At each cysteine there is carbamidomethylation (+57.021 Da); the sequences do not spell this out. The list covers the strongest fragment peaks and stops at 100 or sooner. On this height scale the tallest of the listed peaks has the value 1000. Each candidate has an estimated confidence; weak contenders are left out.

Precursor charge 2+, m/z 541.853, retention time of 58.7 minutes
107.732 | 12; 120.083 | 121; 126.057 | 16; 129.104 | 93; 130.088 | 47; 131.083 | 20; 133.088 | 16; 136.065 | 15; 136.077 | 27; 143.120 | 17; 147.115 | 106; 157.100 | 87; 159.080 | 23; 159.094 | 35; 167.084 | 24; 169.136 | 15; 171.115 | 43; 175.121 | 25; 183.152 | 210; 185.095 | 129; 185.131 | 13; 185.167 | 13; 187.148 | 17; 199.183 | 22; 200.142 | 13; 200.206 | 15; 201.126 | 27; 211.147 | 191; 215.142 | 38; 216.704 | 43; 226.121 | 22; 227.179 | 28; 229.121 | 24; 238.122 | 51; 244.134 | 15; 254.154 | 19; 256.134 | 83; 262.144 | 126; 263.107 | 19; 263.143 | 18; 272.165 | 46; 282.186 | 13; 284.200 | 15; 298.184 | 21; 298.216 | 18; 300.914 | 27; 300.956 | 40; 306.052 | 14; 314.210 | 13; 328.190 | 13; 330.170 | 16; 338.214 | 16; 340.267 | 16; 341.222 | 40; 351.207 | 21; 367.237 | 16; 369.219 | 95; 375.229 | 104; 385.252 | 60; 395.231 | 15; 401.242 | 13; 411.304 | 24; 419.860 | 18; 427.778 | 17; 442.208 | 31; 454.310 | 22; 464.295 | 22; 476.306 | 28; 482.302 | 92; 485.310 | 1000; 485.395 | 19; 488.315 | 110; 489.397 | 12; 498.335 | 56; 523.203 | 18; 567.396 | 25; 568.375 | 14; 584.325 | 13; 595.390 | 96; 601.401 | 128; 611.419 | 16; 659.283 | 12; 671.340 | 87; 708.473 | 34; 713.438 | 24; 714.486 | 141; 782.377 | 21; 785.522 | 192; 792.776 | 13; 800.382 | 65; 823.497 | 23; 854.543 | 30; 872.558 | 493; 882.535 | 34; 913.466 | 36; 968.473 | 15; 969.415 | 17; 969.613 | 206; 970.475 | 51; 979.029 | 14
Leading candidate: LPSALLLLDK 0.99
Modified residues: none
Chemical formula: C51H91N11O14
Calculated monoisotopic mass: 1081.6747 Da
Matched intensity: 76%
Cleavages seen: 9 of 9
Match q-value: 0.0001
From protein: Uncharacterized protein (BTBSAS_10172, A0A1D2LE98)
Location: 42-51
Assigned peaks:
147.115,y1
262.144,y2
375.229,y3
488.315,y4
601.401,y5
714.486,y6
785.522,y7
872.558,y8
969.613,y9
485.310,y9++
211.147,b2
298.184,b3
369.219,b4
482.302,b5
595.390,b6
708.473,b7
129.104,y1-H2O
130.088,y1-NH3
244.134,y2-H2O
854.543,y8-H2O
427.778,y8-H2O++
476.306,y9-H2O++
351.207,b4-H2O
464.295,b5-H2O
183.152,a2
341.222,a4
454.310,a5
567.396,a6
131.083,internal-SA-CO
157.100,internal-PS-CO
159.080,internal-SA
167.084,internal-PS-H2O
185.095,internal-PS
185.131,internal-AL
199.183,internal-LL-CO
201.126,internal-LD-CO
227.179,internal-LL
229.121,internal-LD
238.122,internal-PSA-H2O
254.154,internal-SAL-H2O
256.134,internal-PSA
272.165,internal-SAL
298.216,internal-ALL
340.267,internal-LLL
385.252,internal-SALL
411.304,internal-ALLL
Likely interfering peptide: LGLEWFYR (2+), giving b2 171.115, y1 175.121, b3 284.200, y4 671.340, y5 800.382, y6 913.466

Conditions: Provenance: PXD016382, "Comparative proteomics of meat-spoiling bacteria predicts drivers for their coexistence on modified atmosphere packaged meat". The digestion used trypsin. Instrument = Q Exactive HF-X; fragmentation = HCD.